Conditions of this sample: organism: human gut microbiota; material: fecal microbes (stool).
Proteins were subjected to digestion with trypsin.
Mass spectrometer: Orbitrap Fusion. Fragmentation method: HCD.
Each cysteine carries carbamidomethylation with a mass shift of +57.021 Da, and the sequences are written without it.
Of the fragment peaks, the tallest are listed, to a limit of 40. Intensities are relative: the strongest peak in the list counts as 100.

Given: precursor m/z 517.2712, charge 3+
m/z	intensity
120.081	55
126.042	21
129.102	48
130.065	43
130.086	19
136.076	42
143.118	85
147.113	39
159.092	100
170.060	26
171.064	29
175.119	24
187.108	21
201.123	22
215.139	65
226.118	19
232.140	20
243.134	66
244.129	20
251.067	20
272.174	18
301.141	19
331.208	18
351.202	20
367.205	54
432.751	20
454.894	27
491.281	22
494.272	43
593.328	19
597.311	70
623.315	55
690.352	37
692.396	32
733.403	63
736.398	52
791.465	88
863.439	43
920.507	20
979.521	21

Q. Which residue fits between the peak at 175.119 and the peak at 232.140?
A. The two peaks differ by 57.021; this matches glycine (G), residue mass 57.021.

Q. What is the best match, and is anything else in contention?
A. GLWDVDKIEYVGR (99%)

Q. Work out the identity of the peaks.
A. 175.12 (y1) | 232.14 (y2) | 331.21 (y3) | 494.27 (y4) | 623.32 (y5) | 736.40 (y6) | 432.75 (y7++) | 979.52 (y8) | 597.31 (y10++) | 690.35 (y11++) | 143.12 (a2) | 136.08 (imm Y) | 159.09 (imm W)

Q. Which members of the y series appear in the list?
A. y1, y2, y3, y4, y5, y6, y7, y8, y10 and y11.

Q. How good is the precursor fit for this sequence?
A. Compared with the calculated m/z (517.2718), the error amounts to -1.2 ppm.